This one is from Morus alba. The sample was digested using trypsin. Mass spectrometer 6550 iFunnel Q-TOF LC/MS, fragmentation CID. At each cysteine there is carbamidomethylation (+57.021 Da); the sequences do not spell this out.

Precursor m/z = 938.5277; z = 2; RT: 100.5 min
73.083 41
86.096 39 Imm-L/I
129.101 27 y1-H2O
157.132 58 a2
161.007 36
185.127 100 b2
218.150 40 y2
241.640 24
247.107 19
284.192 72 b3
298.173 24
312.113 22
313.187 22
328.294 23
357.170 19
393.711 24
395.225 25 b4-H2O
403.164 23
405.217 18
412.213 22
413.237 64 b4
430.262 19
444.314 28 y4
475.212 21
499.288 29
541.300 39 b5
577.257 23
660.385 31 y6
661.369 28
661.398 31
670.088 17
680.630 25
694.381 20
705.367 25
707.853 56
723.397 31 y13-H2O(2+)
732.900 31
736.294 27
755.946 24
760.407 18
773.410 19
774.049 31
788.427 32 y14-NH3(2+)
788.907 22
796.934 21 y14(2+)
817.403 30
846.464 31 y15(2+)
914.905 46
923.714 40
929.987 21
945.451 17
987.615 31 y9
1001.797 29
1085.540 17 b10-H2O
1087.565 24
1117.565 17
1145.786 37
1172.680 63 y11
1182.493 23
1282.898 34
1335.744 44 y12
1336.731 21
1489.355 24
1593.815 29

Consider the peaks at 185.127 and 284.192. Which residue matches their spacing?
They sit 99.065 apart, and that matches valine (V) (residue mass 99.068).

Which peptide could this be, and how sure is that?
1. AIVEQYGQTIIESLLAK [99%]

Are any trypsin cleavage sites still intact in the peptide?
Missed sites: 0.

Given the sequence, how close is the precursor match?
Error in ppm: +2.9 (calculated m/z 938.5249).